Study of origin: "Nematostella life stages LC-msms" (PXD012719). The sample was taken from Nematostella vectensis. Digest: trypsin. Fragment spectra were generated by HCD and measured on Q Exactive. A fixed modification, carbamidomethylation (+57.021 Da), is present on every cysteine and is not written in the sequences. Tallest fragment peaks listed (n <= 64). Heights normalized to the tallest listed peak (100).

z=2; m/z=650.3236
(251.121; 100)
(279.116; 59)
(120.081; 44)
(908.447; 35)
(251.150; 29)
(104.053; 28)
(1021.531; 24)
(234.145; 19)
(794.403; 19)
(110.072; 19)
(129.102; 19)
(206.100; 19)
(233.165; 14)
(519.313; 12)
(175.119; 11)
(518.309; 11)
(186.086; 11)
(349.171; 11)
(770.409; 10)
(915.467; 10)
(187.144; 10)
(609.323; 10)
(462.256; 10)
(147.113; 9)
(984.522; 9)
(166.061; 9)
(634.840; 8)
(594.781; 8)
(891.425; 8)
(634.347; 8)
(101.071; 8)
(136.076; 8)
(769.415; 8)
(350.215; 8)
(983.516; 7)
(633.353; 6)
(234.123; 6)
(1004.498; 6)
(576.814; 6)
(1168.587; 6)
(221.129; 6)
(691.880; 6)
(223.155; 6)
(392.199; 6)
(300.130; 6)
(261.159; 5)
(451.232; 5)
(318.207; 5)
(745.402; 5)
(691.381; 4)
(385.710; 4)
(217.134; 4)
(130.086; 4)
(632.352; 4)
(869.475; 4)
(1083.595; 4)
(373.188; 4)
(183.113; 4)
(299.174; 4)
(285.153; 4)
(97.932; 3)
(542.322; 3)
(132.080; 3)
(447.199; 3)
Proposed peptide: MFINGQFLDSK [75%]
Assigned peaks:
* 101.07 = imm. Q
* 104.05 = imm. M
* 120.08 = imm. F
* 129.10 = y1-H2O
* 130.09 = y1-NH3
* 147.11 = y1
* 186.09 = int. GQ
* 233.17 = int. FI-CO
* 234.15 = y2
* 251.12 = a2
* 261.16 = int. FI
* 279.12 = b2
* 285.15 = int. ING
* 300.13 = int. NGQ
* 349.17 = y3
* 392.20 = b3
* 447.20 = int. NGQF
* 462.26 = y4
* 609.32 = y5
* 794.40 = y7
* 891.43 = y8-NH3
* 908.45 = y8
* 1004.50 = y9-NH3
* 1021.53 = y9